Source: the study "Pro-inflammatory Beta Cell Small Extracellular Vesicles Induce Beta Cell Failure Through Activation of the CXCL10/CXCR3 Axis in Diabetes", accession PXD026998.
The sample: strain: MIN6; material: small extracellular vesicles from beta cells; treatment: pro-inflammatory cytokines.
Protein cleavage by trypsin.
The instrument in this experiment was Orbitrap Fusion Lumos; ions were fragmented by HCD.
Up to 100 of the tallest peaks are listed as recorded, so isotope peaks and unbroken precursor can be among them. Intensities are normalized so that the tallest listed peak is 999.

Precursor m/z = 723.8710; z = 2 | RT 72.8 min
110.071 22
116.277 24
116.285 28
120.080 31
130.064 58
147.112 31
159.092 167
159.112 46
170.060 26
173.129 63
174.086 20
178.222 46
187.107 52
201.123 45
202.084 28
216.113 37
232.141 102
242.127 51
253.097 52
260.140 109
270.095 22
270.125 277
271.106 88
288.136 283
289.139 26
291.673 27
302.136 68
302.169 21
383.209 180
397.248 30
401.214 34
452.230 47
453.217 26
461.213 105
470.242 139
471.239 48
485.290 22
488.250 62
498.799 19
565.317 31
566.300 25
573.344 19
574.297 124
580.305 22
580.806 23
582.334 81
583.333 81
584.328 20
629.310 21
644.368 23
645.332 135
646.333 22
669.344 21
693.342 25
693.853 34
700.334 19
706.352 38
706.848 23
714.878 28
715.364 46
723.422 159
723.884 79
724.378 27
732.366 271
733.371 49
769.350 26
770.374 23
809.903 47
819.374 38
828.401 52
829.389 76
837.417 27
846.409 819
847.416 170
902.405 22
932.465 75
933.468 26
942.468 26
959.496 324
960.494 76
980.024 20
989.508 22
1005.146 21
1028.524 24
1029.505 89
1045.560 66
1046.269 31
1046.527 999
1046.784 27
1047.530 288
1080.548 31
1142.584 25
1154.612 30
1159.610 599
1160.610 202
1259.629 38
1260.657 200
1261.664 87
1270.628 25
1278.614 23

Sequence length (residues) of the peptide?
Number of residues: 13.

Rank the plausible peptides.
WTISINSAINDGR (0.99)

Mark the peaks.
232.141 -> y2, 461.213 -> y4, 574.297 -> y5, 645.332 -> y6, 732.366 -> y7, 846.409 -> y8, 959.496 -> y9, 1046.527 -> y10, 1159.610 -> y11, 580.305 -> y11^2, 1260.657 -> y12, 288.136 -> b2, 401.214 -> b3, 488.250 -> b4, 828.401 -> y8-H2O, 829.389 -> y8-NH3, 942.468 -> y9-NH3, 471.239 -> y9-H2O^2, 1028.524 -> y10-H2O, 1029.505 -> y10-NH3, 1142.584 -> y11-NH3, 270.125 -> b2-H2O, 383.209 -> b3-H2O, 470.242 -> b4-H2O, 583.333 -> b5-H2O, 260.140 -> a2, 715.364 -> prec-NH3^2, 173.129 -> int. IS-CO, 174.086 -> int. NS-CO, 201.123 -> int. IS, 202.084 -> int. NS, 159.092 -> immonium W, 289.139 -> b2 isotope, 580.806 -> y11^2 isotope, 646.333 -> y6 isotope, 733.371 -> y7 isotope, 847.416 -> y8 isotope, 960.494 -> y9 isotope, 1047.530 -> y10 isotope, 1160.610 -> y11 isotope, 1261.664 -> y12 isotope

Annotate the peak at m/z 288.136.
The m/z 288.136 peak is b2, meaning the first 2 residues (WT), charge 1+.

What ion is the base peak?
That peak, m/z 1046.527, is y10: the last 10 residues (SINSAINDGR), charge 1+.

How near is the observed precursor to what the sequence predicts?
m/z calculated: 723.8704. Resulting error: +0.8 ppm.

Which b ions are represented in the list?
b2, b3 and b4.